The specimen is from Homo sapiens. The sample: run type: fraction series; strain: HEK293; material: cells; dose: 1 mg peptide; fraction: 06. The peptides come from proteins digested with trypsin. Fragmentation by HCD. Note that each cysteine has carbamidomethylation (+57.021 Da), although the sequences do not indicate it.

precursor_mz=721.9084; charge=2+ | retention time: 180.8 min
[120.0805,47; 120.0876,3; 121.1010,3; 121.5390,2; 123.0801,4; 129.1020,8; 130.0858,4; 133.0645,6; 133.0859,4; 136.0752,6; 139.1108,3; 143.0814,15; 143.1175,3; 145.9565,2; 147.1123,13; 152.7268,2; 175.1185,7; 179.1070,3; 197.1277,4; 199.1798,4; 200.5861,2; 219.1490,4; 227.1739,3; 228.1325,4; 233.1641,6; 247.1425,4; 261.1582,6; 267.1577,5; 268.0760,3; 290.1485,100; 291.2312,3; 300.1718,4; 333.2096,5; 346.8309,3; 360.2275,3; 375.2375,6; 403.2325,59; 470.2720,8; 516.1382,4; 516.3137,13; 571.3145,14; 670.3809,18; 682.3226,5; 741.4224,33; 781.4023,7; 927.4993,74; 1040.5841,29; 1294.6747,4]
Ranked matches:
#1 [+43.0058]-VFLIWAVTHSVK | 99%
Modified residues: carbamylation on the N-terminus | Elemental formula: C70H107N17O16 | Monoisotopic mass: 1441.8082 Da | Precursor error: -4.1 ppm | Intensity explained: 82% | Taxon: Homo sapiens | Order taken from the database: S10-V11
Peak labels:
  147.1123 y1
  333.2096 y3
  470.2720 y4
  571.3145 y5
  670.3809 y6
  741.4224 y7
  927.4993 y8
  1040.5841 y9
  143.0814 b1
  290.1485 b2
  403.2325 b3
  516.3137 b4
  129.1020 y1-H2O
  130.0858 y1-NH3
  375.2375 a3
  199.1798 int. LI-CO
  227.1739 int. LI
  233.1641 int. FL-CO
  261.1582 int. FL
  300.1718 int. IW
  120.0805 immonium F